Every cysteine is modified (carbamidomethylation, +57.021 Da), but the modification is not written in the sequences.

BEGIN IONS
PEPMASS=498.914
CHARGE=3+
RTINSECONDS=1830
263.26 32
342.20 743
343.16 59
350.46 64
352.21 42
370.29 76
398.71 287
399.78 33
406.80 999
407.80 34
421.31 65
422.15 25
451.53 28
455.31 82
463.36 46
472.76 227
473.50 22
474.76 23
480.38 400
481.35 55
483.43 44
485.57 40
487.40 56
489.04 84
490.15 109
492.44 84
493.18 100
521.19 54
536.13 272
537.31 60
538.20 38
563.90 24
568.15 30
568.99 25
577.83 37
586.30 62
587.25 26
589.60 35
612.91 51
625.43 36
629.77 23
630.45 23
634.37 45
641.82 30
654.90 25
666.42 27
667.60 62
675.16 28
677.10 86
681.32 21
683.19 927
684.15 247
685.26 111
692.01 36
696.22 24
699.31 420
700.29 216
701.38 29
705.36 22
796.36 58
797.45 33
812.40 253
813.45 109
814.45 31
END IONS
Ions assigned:
536.13	y(4)
683.19	y(5)
796.36	y(6)
398.71	y(6)²⁺
455.31	y(7)²⁺
677.10	y(11)²⁺
699.31	b(7)
812.40	b(8)
406.80	b(8)²⁺
480.38	b(9)²⁺
342.20	y(5)²⁺ or a(4)
493.18	p-H2O³⁺
537.31	y(4) isotope
684.15	y(5) isotope
700.29	b(7) isotope
797.45	y(6) isotope
813.45	b(8) isotope
Peptide: AAQVSELIFDNCK (0.99)
Calculated monoisotopic mass: 1493.7184 Da | Bond coverage: 5 of 12 | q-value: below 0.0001 | Measured neutral mass: 1493.720 Da

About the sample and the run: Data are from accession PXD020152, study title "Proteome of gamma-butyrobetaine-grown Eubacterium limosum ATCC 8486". Derived from Eubacterium limosum. Experimental condition: strain: ATCC 8486; genome: CP019962.1; material: cells; treatment: gamma-butyrobetaine as growth substrate; dose: 50 mM; medium: defined anaerobic low salt medium. Digestion of the proteins employed trypsin. Measurements were performed with Orbitrap Fusion as the instrument. Fragments were measured at unit resolution, so match them within 0.5 m/z.